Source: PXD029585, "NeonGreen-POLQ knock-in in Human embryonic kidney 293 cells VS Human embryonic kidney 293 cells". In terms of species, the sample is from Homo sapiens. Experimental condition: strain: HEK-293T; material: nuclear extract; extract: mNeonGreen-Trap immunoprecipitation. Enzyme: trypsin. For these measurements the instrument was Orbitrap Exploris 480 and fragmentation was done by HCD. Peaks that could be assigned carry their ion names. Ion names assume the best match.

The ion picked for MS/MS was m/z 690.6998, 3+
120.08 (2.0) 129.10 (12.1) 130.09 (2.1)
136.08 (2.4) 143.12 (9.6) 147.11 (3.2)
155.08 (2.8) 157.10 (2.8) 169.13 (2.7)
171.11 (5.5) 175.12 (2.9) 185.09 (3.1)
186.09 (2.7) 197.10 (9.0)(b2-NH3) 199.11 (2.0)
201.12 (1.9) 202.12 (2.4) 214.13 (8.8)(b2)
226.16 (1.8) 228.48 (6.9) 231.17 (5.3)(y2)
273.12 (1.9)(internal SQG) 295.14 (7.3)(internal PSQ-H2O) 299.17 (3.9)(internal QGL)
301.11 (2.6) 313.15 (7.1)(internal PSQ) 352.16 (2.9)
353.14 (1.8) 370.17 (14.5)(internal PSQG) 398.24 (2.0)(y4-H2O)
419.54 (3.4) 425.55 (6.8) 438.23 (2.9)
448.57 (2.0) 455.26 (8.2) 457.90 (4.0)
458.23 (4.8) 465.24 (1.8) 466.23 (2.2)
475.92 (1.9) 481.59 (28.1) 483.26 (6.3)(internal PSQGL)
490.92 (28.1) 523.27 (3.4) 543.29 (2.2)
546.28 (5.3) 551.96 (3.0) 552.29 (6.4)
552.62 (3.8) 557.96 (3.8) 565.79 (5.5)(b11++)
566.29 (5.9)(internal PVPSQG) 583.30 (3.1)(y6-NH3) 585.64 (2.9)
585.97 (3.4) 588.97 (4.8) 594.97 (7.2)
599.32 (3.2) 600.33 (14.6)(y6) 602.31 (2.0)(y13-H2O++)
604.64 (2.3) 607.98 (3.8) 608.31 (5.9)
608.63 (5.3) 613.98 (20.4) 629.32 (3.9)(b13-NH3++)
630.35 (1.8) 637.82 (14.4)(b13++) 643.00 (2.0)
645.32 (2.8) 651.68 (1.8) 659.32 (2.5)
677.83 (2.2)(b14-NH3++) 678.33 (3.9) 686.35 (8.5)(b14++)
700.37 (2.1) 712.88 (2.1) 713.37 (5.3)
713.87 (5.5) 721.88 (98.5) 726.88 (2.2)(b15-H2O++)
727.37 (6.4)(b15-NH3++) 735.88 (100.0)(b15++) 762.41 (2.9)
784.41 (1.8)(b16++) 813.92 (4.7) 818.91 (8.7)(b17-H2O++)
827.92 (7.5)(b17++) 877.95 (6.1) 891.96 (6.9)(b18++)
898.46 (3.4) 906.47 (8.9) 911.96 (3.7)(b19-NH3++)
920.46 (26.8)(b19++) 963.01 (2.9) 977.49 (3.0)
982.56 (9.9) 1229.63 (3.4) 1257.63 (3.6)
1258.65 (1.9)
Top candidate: GRPPRTPSGSHSGPVPSQGLV
Chance of being right: 0.90
Modifications: none
Formula: C88H144N30O28
Monoisotopic mass: 2069.0766 Da
Error: +0.5 ppm
Cleavages seen: 9 of 20
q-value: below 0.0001
Protein match: Probable ATP-dependent RNA helicase DDX49 (DDX49, Q9Y6V7)
Residues: 463-483
Taxon: Homo sapiens
Observed mass: 2069.078 Da
Residues the ladder does not order: G1-R2, P3-H11, S12-G13, L20-V21